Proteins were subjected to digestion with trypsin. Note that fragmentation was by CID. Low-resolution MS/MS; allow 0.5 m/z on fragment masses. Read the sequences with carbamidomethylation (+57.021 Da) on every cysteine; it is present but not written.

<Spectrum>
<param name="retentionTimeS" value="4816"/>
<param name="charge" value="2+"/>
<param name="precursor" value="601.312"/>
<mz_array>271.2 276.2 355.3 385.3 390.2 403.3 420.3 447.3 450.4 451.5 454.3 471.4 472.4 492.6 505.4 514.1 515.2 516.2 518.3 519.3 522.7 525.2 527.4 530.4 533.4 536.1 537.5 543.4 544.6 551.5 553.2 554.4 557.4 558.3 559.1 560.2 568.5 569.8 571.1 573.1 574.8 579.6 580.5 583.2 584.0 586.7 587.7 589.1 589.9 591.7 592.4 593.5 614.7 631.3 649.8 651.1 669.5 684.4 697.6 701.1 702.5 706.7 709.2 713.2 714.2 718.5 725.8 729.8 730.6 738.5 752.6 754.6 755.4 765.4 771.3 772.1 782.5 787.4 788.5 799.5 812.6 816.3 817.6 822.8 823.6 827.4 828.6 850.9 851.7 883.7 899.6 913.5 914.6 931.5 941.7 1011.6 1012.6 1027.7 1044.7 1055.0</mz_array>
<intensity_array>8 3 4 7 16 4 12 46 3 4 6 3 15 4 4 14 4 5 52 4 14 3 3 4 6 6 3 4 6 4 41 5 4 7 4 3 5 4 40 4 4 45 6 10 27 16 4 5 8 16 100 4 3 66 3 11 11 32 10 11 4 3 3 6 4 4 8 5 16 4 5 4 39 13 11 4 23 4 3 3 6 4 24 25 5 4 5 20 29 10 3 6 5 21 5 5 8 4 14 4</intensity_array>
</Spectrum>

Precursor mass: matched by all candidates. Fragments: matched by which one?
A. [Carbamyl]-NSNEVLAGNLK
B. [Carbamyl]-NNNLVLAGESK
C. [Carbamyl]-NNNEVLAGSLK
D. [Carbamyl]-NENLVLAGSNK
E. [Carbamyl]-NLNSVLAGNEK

E, [Carbamyl]-NLNSVLAGNEK.

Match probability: 90%
Ion assignments: 271.2 [b2]; 276.2 [y2]; 385.3 [b3]; 390.2 [y3]; 447.3 [y4]; 454.3 [b4-H2O]; 472.4 [b4]; 518.3 [y5]; 519.3 [y5 M+1]; 592.4 [precursor-H2O++]; 631.3 [y6]; 684.4 [b6]; 755.4 [b7]; 799.5 [y8-H2O]; 817.6 [y8]; 913.5 [y9-H2O]; 931.5 [y9]; 1044.7 [y10]